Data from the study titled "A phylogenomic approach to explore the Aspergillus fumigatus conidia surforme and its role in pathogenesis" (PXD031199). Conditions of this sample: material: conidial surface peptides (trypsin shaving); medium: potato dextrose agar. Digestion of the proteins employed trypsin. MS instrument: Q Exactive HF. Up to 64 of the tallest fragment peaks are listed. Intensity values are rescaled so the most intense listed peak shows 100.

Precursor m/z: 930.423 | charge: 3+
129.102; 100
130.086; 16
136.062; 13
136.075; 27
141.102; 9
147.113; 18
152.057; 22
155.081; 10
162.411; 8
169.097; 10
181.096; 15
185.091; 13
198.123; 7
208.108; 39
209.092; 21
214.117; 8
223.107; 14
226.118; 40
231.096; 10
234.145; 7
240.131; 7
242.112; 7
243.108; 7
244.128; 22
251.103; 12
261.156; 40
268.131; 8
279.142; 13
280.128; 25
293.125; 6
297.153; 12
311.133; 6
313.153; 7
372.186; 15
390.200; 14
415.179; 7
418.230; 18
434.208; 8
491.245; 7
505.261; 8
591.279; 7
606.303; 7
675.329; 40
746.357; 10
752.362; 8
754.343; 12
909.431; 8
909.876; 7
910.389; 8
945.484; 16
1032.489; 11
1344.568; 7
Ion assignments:
147.113 y1 +K
261.156 y2 +N
390.200 y3 +E
491.245 y4 +T
675.329 y6 +PS
909.431 y8 +YA
226.118 b2 +QP
297.153 b3 +A
129.102 y1-18
130.086 y1-17
244.128 y2-17
372.186 y3-18
208.108 b2-18
209.092 b2-17
279.142 b3-18
280.128 b3-17
434.208 b5-17
1344.568 b13-17
198.123 a2
141.102 internal PA-28
155.081 internal PG
169.097 internal PA
185.091 internal PS
223.107 internal SY-28
231.096 internal TE
242.112 internal PGS
251.103 internal SY
313.153 internal APGS
415.179 internal PSTE
136.075 imm(Y)
Leading candidate: QPAPGSSSYDKQDYRAEYAPSTENK
Certainty: probable
Mods: none
Elemental formula: C119H177N33O45
Monoisotopic mass: 2788.2576 Da
Backbone bonds with an ion: 8 of 24
Measured neutral mass: 2788.247 Da
Order not shown by the fragments: Q1-P2, P4-E17, Y18-A19, P20-S21